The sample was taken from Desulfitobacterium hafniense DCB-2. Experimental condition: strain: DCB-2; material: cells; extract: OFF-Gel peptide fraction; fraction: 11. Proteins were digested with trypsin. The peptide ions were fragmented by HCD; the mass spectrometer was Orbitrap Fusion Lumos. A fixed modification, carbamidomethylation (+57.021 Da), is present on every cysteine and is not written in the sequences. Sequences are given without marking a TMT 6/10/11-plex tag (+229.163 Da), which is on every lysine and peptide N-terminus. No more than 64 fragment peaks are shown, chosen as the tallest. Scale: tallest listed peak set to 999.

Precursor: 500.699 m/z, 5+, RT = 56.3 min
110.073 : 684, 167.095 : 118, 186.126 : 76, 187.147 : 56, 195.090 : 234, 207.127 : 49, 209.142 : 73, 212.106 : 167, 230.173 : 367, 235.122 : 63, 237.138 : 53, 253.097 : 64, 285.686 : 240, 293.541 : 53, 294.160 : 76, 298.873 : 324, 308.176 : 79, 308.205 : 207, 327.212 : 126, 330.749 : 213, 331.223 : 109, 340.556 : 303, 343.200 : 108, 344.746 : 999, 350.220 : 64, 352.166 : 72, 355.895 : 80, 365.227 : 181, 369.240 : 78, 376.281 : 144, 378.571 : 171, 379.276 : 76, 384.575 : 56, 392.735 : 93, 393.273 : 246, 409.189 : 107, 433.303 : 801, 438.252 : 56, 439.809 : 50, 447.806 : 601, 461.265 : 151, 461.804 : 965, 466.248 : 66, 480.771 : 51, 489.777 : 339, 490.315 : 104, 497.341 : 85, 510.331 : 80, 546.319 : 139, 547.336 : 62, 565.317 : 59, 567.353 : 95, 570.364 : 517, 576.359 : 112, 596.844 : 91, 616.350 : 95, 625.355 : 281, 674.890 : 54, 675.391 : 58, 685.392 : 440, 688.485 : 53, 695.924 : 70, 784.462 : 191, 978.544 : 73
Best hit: unassigned
Precursor neutral mass: 2498.459 Da